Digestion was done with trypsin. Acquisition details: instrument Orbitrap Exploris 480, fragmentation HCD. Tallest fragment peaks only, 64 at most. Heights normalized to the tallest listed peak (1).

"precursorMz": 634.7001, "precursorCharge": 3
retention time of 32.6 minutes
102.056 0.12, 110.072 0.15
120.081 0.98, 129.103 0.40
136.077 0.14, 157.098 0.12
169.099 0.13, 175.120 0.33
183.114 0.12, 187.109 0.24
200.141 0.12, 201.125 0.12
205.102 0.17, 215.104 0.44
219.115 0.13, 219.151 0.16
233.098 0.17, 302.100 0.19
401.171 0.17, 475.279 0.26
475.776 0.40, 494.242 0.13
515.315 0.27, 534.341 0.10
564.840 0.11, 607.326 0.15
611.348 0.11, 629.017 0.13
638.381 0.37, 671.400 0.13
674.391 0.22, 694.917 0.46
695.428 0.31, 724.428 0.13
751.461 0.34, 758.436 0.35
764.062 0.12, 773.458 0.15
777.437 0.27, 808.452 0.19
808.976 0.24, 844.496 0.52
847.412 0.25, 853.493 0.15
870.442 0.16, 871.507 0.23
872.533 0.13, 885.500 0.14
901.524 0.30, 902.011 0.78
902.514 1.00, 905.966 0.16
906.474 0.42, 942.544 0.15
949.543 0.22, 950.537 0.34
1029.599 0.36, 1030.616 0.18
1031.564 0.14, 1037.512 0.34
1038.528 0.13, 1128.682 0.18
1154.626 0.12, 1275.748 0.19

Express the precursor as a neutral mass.
That works out to 1901.078 Da: (m/z − 1.00728) × 3.

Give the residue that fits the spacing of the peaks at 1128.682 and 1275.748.
Subtraction gives 147.066, which matches the residue mass of phenylalanine (F) (147.068).

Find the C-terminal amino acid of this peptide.
Arginine, R.

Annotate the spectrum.
175.12: y1, 674.39: y5, 773.46: y6, 901.52: y7, 1029.60: y8, 515.32: y8^2, 1128.68: y9, 564.84: y9^2, 1275.75: y10, 638.38: y10^2, 694.92: y11^2, 751.46: y12^2, 808.98: y13^2, 844.50: y14^2, 902.01: y15^2, 215.10: b2, 401.17: b4, 200.14: y3-NH3^2, 187.11: a2, 629.02: precursor-NH3^3, 302.10: int. DAD, 102.06: imm E, 120.08: imm F, 902.51: y15^2 13C

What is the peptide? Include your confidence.
* VDADILFVKQVEEKIR (prob. 99%)